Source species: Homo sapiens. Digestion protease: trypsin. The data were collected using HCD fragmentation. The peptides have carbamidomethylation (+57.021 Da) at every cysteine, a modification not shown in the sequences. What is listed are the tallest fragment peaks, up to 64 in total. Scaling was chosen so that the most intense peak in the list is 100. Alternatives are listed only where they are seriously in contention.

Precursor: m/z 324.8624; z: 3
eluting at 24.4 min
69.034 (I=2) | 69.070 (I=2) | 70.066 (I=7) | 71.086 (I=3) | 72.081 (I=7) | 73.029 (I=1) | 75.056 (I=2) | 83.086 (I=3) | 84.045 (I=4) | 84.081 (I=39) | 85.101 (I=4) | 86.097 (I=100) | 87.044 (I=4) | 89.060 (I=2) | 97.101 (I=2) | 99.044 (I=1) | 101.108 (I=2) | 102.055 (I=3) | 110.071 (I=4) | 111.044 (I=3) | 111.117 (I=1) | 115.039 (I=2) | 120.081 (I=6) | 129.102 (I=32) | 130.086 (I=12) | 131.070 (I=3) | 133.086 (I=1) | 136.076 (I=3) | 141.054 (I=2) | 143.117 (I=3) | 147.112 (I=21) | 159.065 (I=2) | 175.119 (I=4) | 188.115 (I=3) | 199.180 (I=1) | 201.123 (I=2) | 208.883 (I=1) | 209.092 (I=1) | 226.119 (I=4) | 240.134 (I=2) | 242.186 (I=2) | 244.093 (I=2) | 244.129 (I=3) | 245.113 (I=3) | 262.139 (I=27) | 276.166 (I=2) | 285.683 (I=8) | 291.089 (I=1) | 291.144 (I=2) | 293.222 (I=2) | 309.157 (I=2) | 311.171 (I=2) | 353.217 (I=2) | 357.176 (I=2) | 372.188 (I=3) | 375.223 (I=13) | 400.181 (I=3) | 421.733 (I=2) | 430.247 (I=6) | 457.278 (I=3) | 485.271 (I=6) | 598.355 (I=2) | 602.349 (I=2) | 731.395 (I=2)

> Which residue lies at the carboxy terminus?
Lysine, K.

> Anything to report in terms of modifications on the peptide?
None.

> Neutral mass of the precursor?
Computed: 971.565 Da. Method: (m/z − 1.00728) × 3.

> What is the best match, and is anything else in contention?
LKEGGLIDK, probability 99%

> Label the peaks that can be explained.
y1 (147.11), y2 (262.14), y3 (375.22), y3^2+ (188.12), y6 (602.35), y7 (731.40), y8^2+ (430.25), b2 (242.19), b5 (485.27), b6 (598.36), y1-H2O (129.10), y1-NH3 (130.09), y2-H2O (244.13), y2-NH3 (245.11), y8-NH3^2+ (421.73), b3-H2O (353.22), a5 (457.28), EGG internal (244.09), EGGL internal (357.18), KEGG internal (372.19), immonium E-H2O (84.05), immonium K-NH3 (84.08), immonium L/I (86.10), immonium K (101.11), immonium E (102.06)